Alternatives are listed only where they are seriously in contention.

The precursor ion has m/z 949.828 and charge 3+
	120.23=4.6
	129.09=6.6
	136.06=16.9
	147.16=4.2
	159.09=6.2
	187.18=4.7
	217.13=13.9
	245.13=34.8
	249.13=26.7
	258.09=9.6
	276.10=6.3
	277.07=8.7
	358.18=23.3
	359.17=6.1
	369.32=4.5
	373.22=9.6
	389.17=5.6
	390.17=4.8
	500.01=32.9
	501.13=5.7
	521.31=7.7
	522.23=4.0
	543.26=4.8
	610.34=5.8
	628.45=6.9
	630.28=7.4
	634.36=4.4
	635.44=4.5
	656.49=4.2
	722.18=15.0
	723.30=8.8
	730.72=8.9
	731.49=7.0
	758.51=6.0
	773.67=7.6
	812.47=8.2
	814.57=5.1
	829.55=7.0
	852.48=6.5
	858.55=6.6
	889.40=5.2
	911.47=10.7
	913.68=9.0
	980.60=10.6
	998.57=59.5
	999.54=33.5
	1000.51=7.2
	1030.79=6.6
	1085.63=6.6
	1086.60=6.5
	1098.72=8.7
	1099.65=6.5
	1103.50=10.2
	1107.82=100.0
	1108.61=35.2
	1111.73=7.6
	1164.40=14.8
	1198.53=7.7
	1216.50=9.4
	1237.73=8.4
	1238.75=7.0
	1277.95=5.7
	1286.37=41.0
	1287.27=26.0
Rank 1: YIPFLPGTGRDIDTCSIPGVDQLIEK, 99%
Elemental formula: C128H203N31O40S | Bonds covered: 14 of 25 | Protein match: Cingulin-like protein 1 (Cgnl1, Q6AW69)
Assigned peaks:
	120.23=4.6 immonium F
	129.09=6.6 y1-H2O
	136.06=16.9 immonium Y
	147.16=4.2 y1
	159.09=6.2 unassigned
	187.18=4.7 unassigned
	217.13=13.9 unassigned
	245.13=34.8 unassigned
	249.13=26.7 a2
	258.09=9.6 y2-H2O
	276.10=6.3 y2
	277.07=8.7 b2
	358.18=23.3 unassigned
	359.17=6.1 unassigned
	369.32=4.5 unassigned
	373.22=9.6 y6^2
	389.17=5.6 y3
	390.17=4.8 unassigned
	500.01=32.9 y9^2
	501.13=5.7 unassigned
	521.31=7.7 b4
	522.23=4.0 unassigned
	543.26=4.8 unassigned
	610.34=5.8 unassigned
	628.45=6.9 unassigned
	630.28=7.4 y5
	634.36=4.4 b5
	635.44=4.5 unassigned
	656.49=4.2 unassigned
	722.18=15.0 unassigned
	723.30=8.8 unassigned
	730.72=8.9 unassigned
	731.49=7.0 unassigned
	758.51=6.0 unassigned
	773.67=7.6 unassigned
	812.47=8.2 unassigned
	814.57=5.1 unassigned
	829.55=7.0 unassigned
	852.48=6.5 unassigned
	858.55=6.6 unassigned
	889.40=5.2 b8
	911.47=10.7 unassigned
	913.68=9.0 unassigned
	980.60=10.6 unassigned
	998.57=59.5 y9
	999.54=33.5 y9+i
	1000.51=7.2 unassigned
	1030.79=6.6 y19^2
	1085.63=6.6 b10-NH3
	1086.60=6.5 unassigned
	1098.72=8.7 y21-H2O^2
	1099.65=6.5 unassigned
	1103.50=10.2 unassigned
	1107.82=100.0 y21^2
	1108.61=35.2 unassigned
	1111.73=7.6 y10
	1164.40=14.8 y22^2
	1198.53=7.7 y11
	1216.50=9.4 unassigned
	1237.73=8.4 y23^2
	1238.75=7.0 unassigned
	1277.95=5.7 unassigned
	1286.37=41.0 y24^2
	1287.27=26.0 unassigned

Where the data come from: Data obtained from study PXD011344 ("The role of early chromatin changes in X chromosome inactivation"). Taxon: Mus musculus. Cleaved with trypsin. Mass spectrometer: Orbitrap Fusion. Fragmentation method: HCD. Fragments were measured at unit resolution, so match them within 0.5 m/z.